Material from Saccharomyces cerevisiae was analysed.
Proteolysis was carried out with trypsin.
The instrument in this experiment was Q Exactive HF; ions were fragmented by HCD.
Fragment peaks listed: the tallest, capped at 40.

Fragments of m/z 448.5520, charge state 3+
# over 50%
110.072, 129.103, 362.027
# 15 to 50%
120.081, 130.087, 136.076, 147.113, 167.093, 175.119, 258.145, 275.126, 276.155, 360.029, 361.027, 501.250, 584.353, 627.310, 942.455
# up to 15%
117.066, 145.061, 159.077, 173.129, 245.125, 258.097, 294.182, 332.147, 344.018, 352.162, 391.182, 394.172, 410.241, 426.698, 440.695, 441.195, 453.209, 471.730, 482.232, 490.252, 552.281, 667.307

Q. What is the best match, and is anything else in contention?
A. SGTGVDTVHVDEK 99%

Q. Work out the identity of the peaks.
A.
| m/z | ion |
|---|---|
| 147.11 | y1 |
| 276.16 | y2 |
| 391.18 | y3 |
| 490.25 | y4 |
| 627.31 | y5 |
| 942.46 | y8 |
| 471.73 | y8++ |
| 145.06 | b2 |
| 129.10 | y1-H2O |
| 130.09 | y1-NH3 |
| 258.15 | y2-H2O |
| 117.07 | a2 |
| 352.16 | int HVD |
| 453.21 | int DTVH |
| 110.07 | H immonium |

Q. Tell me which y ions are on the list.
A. y1, y2, y3, y4, y5 and y8.

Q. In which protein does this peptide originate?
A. Acetyl-CoA carboxylase (ACC1, Q00955), residues 204 to 216.

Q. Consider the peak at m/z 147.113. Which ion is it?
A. The ion at m/z 147.113 is y1, corresponding to the last residue (K), charge 1+.

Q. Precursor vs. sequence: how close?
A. Theoretical m/z 448.5528; mass error -1.7 ppm.